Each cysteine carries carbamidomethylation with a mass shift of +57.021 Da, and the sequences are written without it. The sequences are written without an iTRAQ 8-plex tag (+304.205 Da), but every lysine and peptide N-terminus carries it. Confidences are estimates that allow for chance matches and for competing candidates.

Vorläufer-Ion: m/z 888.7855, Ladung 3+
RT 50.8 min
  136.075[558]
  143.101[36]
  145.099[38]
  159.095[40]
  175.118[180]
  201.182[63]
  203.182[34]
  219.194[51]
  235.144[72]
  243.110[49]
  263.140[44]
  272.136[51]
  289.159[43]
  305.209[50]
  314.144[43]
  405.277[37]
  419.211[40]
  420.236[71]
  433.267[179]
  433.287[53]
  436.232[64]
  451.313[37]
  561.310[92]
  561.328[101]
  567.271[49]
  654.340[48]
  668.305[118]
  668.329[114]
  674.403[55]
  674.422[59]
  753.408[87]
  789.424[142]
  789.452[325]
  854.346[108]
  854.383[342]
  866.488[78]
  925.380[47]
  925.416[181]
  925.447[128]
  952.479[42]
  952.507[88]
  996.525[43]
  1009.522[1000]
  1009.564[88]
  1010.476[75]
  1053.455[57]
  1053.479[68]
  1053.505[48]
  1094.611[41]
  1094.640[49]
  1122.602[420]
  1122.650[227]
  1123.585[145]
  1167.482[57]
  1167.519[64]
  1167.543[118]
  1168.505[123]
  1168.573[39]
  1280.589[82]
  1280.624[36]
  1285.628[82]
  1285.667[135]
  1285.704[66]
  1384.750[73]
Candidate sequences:
1. QQLDYGIYVINQAGETMFNR (prob. 0.99)
PTMs: only the fixed ones | Theoretical neutral mass: 2663.3320 Da | Precursor mass error: +1.0 ppm | Explained intensity: 63% | Backbone bonds with an ion: 18 of 19 | Protein match: Beta-1,4-galactosyltransferase (B4GALT1, A0ABI7X9W1) | Protein positions: 207-226 | Organism: Felis catus | Measured neutral mass: 2663.335 Da | Order not fixed by the main ion series: G14-E15
Assignments: 175.12 y_1, 289.16 y_2, 436.23 y_3, 567.27 y_4, 668.33 y_5, 854.38 y_7, 925.42 y_8, 1053.48 y_9, 1167.52 y_10, 1280.59 y_11, 433.27 b_1, 561.33 b_2, 674.42 b_3, 789.45 b_4, 952.51 b_5, 1009.52 b_6, 1122.60 b_7, 1285.67 b_8, 1384.75 b_9, 272.14 y_2-NH3, 419.21 y_3-NH3, 405.28 a_1, 1094.61 a_7, 235.14 int YV-CO, 243.11 int NQ, 263.14 int YV, 314.14 int NQA, 136.08 immonium Y, 305.21 tag ion

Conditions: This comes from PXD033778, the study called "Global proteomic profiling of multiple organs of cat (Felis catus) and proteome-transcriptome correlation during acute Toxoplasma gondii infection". The biological material was derived from Felis catus. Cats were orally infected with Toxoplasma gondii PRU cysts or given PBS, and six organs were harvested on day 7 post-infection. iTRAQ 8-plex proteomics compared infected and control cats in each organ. Sample details: time: 7 days post-infection. Protease for the digest: trypsin. Instrument | TripleTOF 5600.